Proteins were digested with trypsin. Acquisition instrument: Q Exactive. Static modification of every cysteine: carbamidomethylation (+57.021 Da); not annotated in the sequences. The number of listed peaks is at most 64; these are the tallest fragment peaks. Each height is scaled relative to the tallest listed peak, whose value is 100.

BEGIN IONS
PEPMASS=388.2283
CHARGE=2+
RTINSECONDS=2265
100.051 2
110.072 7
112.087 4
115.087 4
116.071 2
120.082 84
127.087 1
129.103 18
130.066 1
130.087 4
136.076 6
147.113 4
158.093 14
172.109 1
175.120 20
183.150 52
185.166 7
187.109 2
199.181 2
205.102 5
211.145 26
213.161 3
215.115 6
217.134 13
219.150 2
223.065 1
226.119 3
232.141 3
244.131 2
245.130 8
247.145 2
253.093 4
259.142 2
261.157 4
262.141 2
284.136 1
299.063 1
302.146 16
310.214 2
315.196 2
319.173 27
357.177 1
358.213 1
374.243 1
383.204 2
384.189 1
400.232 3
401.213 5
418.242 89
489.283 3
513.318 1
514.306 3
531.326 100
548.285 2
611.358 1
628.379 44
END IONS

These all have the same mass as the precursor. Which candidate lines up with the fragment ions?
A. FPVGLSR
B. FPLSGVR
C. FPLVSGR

Chosen: C (FPLVSGR).

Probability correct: 0.99
Explained peaks: y(1) = 175.120, y(2) = 232.141, y(3) = 319.173, y(4) = 418.242, y(5) = 531.326, y(6) = 628.379, b(2) = 245.130, b(3) = 358.213, y(1)-17 = 158.093, y(2)-17 = 215.115, y(3)-17 = 302.146, y(4)-18 = 400.232, y(4)-17 = 401.213, y(5)-18 = 513.318, y(6)-17 = 611.358, a(2) = 217.134, int(PL-28) = 183.150, int(LV-28) = 185.166, int(VS) = 187.109, int(PL) = 211.145, int(LV) = 213.161, int(VSG-18) = 226.119, int(VSG) = 244.131, int(PLV) = 310.214, immonium R-17 = 112.087, immonium F = 120.082